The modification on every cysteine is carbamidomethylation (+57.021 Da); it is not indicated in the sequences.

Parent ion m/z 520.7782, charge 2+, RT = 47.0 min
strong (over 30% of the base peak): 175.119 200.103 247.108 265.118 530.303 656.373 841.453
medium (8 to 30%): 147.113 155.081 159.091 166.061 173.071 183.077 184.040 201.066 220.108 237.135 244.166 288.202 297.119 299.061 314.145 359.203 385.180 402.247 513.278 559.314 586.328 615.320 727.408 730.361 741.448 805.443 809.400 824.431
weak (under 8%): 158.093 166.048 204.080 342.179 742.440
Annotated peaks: 175.119 [y1 +R]; 359.203 [y3 +PS]; 559.314 [y5 +SL]; 656.373 [y6 +P]; 727.408 [y7 +A]; 841.453 [y8 +N]; 200.103 [b2 +AQ]; 314.145 [b3 +N]; 385.180 [b4 +A]; 158.093 [y1-NH3]; 342.179 [y3-NH3]; 824.431 [y8-NH3]; 183.077 [b2-NH3]; 297.119 [b3-NH3]
Candidate peptides:
- AQNAPSLPSR (prob. 99%)
PTMs: none
Molecular formula: C43H73N15O15
Theoretical neutral mass: 1039.5411 Da
Error: +0.8 ppm
Matched intensity: 47%
Backbone bonds with an ion: 6 of 9
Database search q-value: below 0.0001
Precursor neutral mass: 1039.542 Da

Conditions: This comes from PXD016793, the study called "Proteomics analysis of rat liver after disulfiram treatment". The sample was obtained from Rattus norvegicus. Recorded for this sample: strain: Sprague-Dawley; material: liver; treatment: disulfiram; dose: 100 mg/kg body weight; medium: standard diet; time: 12 weeks. The peptides come from proteins digested with trypsin. Fragmentation: HCD; instrument: Q Exactive.